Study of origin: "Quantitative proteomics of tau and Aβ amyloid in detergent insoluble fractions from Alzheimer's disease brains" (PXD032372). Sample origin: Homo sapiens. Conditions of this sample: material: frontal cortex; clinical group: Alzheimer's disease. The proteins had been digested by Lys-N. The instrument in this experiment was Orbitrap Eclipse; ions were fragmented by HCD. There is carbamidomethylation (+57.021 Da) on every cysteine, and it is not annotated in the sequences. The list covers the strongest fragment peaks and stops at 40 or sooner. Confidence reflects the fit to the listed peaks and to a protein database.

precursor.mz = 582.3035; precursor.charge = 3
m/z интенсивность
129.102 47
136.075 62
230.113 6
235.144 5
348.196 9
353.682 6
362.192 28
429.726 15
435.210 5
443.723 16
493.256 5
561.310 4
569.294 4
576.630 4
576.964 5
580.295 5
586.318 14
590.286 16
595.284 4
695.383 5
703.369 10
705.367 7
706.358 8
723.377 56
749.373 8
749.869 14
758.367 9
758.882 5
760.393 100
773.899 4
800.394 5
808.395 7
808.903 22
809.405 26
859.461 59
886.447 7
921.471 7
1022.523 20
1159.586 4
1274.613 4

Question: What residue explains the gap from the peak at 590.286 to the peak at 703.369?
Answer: That is a gap of 113.083, so it matches leucine or isoleucine (L/I) (residue mass 113.084).

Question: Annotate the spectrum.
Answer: 590.286: y5 | 703.369: y6 | 760.393: y7 | 859.461: y8 | 1022.523: y9 | 1159.586: y10 | 580.295: y10++ | 1274.613: y11 | 808.903: y14++ | 586.318: b5 | 723.377: b6 | 362.192: b6++ | 886.447: b7 | 443.723: b7++ | 493.256: b8++ | 230.113: y2-H2O | 749.373: y13-H2O++ | 749.869: y13-NH3++ | 800.394: y14-NH3++ | 569.294: b5-NH3 | 705.367: b6-H2O | 353.682: b6-NH3++ | 435.210: b7-NH3++ | 695.383: a6 | 576.630: prec-NH3+++ | 136.075: imm. Y | 576.964: prec-NH3+++ isotope | 809.405: y14++ isotope

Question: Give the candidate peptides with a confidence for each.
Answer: KTQIDHYVGIARDQT (0.99)

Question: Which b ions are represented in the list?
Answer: b5, b6, b7 and b8.

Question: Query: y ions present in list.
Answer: y5, y6, y7, y8, y9, y10, y11 and y14.

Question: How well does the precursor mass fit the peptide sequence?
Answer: -1.0 ppm, based on a calculated m/z of 582.3041.